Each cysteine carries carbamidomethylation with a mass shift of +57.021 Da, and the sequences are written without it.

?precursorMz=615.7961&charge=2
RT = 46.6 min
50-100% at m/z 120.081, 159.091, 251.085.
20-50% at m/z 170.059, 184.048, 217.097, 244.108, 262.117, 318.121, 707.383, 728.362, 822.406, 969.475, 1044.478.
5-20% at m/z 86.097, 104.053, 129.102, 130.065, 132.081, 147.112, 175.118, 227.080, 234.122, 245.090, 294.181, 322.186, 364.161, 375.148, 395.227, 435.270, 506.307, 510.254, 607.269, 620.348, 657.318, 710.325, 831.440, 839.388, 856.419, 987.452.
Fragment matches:
175.118: y1
322.186: y2
435.270: y3
506.307: y4
620.348: y5
707.383: y6
822.406: y7
969.475: y8
262.117: b2
244.108: b2-H2O
245.090: b2-NH3
234.122: a2
86.097: L/I immonium
120.081: F immonium
ID: FNFDSNALFR (99%)
Mods: none
Calculated mass: 1229.5829 Da
Precursor mass error: -4.3 ppm
Apparently also in the isolation window: WGMQAFDTFK (2+, m/z 615.78): y1 147.112, y2 294.181, b3 375.148, y3 395.227, y4 510.254, y5 657.318, y6 728.362, y7 856.419, y8 987.452, y9 1044.478

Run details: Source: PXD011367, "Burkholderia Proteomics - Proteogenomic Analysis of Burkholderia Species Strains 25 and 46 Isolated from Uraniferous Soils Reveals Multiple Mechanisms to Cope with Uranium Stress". The sample material stems from Burkholderia sp. H5.7(2011). Digested with trypsin. The data come from Q Exactive.